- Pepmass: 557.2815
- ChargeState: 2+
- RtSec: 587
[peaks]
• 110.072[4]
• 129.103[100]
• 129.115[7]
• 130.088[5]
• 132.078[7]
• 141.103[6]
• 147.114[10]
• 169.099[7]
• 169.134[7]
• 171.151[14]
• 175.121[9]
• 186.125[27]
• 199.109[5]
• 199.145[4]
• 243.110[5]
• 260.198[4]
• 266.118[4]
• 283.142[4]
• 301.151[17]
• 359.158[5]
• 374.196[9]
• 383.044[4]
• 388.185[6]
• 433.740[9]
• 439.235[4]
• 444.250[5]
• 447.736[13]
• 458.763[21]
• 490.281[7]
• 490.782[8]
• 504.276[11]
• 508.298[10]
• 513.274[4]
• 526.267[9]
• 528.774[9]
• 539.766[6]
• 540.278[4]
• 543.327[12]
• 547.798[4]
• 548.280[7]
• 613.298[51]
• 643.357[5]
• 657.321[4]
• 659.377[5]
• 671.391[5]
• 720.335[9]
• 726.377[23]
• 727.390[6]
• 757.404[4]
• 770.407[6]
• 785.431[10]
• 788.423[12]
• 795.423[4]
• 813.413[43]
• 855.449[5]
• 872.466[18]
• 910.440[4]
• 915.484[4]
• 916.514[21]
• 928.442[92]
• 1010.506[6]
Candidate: GKDSLSSTYR
Certainty: confident
Molecular formula: C46H76N14O18; Observed mass: 1112.548 Da; Residues the ladder does not order: T8-Y9
Assigned peaks:
175.121: y1
439.235: y3
526.267: y4
613.298: y5
726.377: y6
813.413: y7
928.442: y8
528.774: y9 2+
186.125: b2
301.151: b3
388.185: b4
910.440: y8-H2O
169.099: b2-NH3
283.142: b3-H2O
657.321: b7-H2O
548.280: parent-H2O 2+
444.250: int. KDSL
129.115: imm(R)

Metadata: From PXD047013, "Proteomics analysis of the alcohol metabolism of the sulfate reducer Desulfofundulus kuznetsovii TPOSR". Biological source: Desulfofundulus sp. TPOSR. Conditions of this sample: strain: TPOSR (DSM 110707); genome: GCF_011393055.1; material: cells; treatment: methanol (20 mM) as electron donor; time: mid-exponential phase. Proteins were cut into peptides with trypsin. The peptide ions were fragmented by HCD; the mass spectrometer was Orbitrap Exploris 480.